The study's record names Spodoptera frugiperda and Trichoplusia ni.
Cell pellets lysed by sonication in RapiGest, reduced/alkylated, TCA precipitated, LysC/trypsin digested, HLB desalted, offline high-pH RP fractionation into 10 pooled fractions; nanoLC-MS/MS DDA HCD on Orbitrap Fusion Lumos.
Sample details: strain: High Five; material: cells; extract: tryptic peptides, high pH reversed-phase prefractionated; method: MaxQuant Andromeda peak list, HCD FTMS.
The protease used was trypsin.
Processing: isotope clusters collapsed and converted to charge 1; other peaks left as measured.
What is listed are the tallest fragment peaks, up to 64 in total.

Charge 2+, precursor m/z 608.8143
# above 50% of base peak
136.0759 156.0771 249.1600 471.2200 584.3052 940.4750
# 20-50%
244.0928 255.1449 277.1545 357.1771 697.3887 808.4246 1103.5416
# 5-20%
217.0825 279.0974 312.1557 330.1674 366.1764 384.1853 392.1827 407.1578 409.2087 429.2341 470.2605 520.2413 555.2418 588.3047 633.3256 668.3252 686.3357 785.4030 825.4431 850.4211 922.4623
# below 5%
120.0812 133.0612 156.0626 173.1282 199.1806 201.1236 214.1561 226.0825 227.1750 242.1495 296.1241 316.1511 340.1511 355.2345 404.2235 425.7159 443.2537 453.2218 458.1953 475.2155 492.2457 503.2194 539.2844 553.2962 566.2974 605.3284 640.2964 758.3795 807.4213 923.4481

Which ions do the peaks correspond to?
- 156.0771: y1 +H
- 255.1449: y2 +V
- 384.1853: y3 +E
- 471.2200: y4 +S
- 584.3052: y5 +I
- 697.3887: y6 +L
- 825.4431: y7 +Q
- 940.4750: y8 +D
- 1103.5416: y9 +Y
- 277.1545: b2 +LY
- 392.1827: b3 +D
- 520.2413: b4 +Q
- 633.3256: b5 +L
- 366.1764: y3-H2O
- 566.2974: y5-H2O
- 808.4246: y7-NH3
- 404.2235: y7-H2O++
- 922.4623: y8-H2O
- 923.4481: y8-NH3
- 503.2194: b4-NH3
- 249.1600: a2
- 492.2457: a4
- 605.3284: a5
- 173.1282: internal IS-CO
- 199.1806: internal LI-CO
- 201.1236: internal IS
- 214.1561: internal QL-CO
- 217.0825: internal SE
- 227.1750: internal LI
- 242.1495: internal QL
- 244.0928: internal DQ
- 279.0974: internal YD
- 312.1557: internal ISE-H2O
- 316.1511: internal SEV
- 330.1674: internal ISE
- 355.2345: internal QLI
- 357.1771: internal DQL
- 407.1578: internal YDQ
- 429.2341: internal ISEV
- 443.2537: internal LISE
- 470.2605: internal DQLI
- 136.0759: Y immonium

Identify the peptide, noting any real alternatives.
LYDQLISEVH
Certainty: 99%

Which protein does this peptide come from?
Uncharacterized protein LOC126910919 (LOC126910919, A0A9R0DQB6, Spodoptera frugiperda), residues 514 to 523; the same sequence is also encoded elsewhere (other genes: 1).

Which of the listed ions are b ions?
b2, b3, b4 and b5.

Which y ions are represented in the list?
y1, y2, y3, y4, y5, y6, y7, y8 and y9.

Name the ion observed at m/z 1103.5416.
The peak at m/z 1103.5416 is assigned to y9, which represents the last 9 residues (YDQLISEVH), charge 1+.